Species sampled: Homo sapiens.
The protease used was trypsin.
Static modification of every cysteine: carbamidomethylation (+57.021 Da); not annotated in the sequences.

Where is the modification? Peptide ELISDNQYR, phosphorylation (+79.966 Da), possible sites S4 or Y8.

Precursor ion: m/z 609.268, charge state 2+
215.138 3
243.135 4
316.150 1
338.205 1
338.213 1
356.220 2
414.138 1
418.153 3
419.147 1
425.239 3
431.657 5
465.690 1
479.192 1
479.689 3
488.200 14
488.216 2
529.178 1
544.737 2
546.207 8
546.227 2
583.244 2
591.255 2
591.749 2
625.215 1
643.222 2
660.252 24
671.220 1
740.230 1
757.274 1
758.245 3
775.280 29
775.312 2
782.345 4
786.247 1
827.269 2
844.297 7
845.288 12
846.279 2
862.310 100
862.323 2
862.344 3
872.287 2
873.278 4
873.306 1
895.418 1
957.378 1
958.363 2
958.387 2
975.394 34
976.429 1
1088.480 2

It is on Y8, making the peptide ELISDNQY(ph)R. Agreement with y3 at 546.207, y4 at 660.252 and y5 at 775.280 is found for Y8 but not for S4.

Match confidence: near certain
Ions assigned: [(862.310, "y6"), (975.394, "y7"), (775.280, "y5"), (660.252, "y4"), (488.200, "y7++"), (845.288, "y6-NH3"), (546.207, "y3"), (844.297, "y6-H2O"), (431.657, "y6++"), (243.135, "b2"), (215.138, "a2"), (418.153, "y2"), (758.245, "y5-NH3"), (479.689, "y7-NH3++"), (425.239, "b4-H2O"), (643.222, "y4-NH3"), (1088.480, "y8"), (356.220, "b3"), (958.363, "y7-NH3"), (544.737, "y8++"), (957.378, "y7-H2O"), (479.192, "y7-H2O++"), (316.150, "internal-ISD"), (529.178, "y3-NH3"), (338.205, "b3-H2O"), (757.274, "y5-H2O")]